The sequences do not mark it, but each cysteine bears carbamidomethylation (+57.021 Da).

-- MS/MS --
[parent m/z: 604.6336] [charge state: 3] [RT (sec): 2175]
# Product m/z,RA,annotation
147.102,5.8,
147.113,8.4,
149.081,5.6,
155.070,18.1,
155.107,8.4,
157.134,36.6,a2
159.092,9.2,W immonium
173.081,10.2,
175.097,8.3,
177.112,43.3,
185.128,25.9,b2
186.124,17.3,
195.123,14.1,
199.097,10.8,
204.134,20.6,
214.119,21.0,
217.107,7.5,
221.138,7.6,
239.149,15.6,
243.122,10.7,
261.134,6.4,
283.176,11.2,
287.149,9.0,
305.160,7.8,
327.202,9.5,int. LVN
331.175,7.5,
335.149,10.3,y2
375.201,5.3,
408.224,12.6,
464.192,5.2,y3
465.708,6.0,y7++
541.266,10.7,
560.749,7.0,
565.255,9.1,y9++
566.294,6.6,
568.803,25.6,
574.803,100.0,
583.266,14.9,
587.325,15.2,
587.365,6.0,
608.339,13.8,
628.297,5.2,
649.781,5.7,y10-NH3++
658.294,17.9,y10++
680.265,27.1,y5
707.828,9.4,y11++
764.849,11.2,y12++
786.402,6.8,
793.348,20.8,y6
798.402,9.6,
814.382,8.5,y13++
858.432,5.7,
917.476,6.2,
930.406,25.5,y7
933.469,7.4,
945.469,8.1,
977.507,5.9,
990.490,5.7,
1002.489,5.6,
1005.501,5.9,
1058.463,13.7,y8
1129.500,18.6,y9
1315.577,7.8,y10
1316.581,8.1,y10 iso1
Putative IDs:
- ALVNVWAQHLSEECR	very high
Formula: C78H122N24O24S
Theoretical neutral mass: 1810.8785 Da
Mass error: +0.3 ppm
Explained intensity: 34%
Measured neutral mass: 1810.879 Da
Residues whose order the peaks leave open: A1-L2, S11-E12, C14-R15

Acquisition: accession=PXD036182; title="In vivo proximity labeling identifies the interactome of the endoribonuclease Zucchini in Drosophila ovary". Sample from Drosophila melanogaster. Conditions of this sample: material: ovary; extract: streptavidin-enriched biotinylated peptides. Protein cleavage by trypsin. The fragmentation method was HCD, and the measurements were made on Orbitrap Eclipse.